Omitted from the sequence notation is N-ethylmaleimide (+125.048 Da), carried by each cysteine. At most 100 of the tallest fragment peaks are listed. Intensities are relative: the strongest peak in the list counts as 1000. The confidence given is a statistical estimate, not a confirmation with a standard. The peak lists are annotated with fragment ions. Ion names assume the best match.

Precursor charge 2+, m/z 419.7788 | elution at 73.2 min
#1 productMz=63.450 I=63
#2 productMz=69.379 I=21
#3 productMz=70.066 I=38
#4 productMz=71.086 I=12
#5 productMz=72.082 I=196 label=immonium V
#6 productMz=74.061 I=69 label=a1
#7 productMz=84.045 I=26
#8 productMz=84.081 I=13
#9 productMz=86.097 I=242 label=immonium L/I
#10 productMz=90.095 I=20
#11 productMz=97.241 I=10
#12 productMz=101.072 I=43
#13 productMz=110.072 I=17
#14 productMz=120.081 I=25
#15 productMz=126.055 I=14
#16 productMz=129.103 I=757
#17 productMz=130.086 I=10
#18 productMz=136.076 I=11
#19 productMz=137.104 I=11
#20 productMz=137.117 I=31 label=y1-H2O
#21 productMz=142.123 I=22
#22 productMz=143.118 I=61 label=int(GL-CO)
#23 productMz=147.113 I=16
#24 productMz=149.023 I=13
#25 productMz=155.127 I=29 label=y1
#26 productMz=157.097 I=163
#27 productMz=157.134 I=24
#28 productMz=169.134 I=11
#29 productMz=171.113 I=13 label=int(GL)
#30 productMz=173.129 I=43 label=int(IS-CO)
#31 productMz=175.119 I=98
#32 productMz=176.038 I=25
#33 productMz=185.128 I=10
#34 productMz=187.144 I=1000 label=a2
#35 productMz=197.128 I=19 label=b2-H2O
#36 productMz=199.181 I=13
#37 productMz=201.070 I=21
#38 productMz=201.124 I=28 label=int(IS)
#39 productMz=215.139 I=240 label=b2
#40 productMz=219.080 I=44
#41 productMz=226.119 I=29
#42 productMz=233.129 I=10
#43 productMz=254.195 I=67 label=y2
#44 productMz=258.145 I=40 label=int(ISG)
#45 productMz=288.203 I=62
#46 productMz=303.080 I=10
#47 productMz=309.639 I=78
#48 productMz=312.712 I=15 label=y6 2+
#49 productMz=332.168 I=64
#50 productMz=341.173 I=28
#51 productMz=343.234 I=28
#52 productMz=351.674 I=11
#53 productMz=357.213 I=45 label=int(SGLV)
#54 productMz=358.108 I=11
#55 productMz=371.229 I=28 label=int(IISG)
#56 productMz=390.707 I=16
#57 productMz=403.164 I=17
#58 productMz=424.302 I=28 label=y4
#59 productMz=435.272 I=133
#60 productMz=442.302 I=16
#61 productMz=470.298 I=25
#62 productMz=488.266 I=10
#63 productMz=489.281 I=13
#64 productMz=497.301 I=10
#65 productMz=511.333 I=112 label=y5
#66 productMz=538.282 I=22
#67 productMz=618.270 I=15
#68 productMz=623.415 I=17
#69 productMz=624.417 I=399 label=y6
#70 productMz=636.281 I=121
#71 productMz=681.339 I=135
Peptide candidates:
- TIISGLVK[+8.0142] (confidence 98%)
Mods: a heavy SILAC label on K8; Formula: C32[13C]6H71N7[15N]2O11; Monoisotopic mass: 837.5415 Da; Matched intensity: 53%; Cleavages seen: 5 of 7; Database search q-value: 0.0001; From protein: Tyrosine--tRNA ligase (TyrRS, Q9VV60); Location: 400-407; Protein's organism: Drosophila melanogaster; Order not fixed by the main ion series: T1-I2, G5-L6

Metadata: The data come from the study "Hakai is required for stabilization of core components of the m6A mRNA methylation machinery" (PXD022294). Sample organism: Drosophila melanogaster. The study asks how the E3 ubiquitin ligase Hakai contributes to the m6A mRNA methyltransferase complex in Drosophila S2R+ cells. Proteome analyses compared Hakai-depleted cells with lacZ dsRNA control cells using SILAC forward and reverse label swaps, and label-free proteomes were acquired for control knockdowns. Sample conditions: strain: S2R+; material: cells; silac mix: Hakai knockdown (heavy) vs lacZ control knockdown (light), forward. Proteins were proteolysed with trypsin. Fragment spectra were generated by HCD and measured on Q Exactive Plus.